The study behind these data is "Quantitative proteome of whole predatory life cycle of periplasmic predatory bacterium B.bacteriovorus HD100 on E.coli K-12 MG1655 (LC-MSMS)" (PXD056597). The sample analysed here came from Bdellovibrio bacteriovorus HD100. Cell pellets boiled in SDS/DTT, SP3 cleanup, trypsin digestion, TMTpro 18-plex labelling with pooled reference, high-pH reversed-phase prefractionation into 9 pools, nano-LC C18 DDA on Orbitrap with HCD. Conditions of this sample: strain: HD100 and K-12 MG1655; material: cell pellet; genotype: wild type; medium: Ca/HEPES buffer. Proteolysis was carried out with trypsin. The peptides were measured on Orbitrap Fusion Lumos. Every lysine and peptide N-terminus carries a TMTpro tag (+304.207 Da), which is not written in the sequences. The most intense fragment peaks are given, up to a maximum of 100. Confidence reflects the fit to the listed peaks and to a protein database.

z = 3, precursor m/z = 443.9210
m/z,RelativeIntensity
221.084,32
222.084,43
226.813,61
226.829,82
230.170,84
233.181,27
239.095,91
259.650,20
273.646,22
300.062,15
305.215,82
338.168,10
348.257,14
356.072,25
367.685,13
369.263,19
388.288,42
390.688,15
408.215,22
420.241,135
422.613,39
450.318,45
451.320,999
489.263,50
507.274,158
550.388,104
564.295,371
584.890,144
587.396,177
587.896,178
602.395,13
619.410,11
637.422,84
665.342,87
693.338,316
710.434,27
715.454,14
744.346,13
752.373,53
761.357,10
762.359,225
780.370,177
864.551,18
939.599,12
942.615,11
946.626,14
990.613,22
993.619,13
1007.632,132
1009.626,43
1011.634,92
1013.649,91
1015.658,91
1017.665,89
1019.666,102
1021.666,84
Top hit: DSGESVK (confidence 99%)
Mods: only the fixed ones; Molecular formula: C44[13C]14H98N10[15N]4O20; Calculated mass: 1328.7433 Da; Error: -1.6 ppm; Cleavages seen: 6 of 6; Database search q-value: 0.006; Protein match: AMP nucleosidase (amn, Q6MNL5); Residues: 246-252; Protein's organism: Bdellovibrio bacteriovorus; Order taken from the database: none
Explained peaks: 305.215 whole tag | 420.241 b1 | 451.320 y1 | 489.263 b2-H2O | 507.274 b2 | 550.388 y2 | 564.295 b3 | 619.410 y3-H2O | 637.422 y3 | 665.342 a4 | 693.338 b4 | 752.373 a5 | 762.359 b5-H2O | 780.370 b5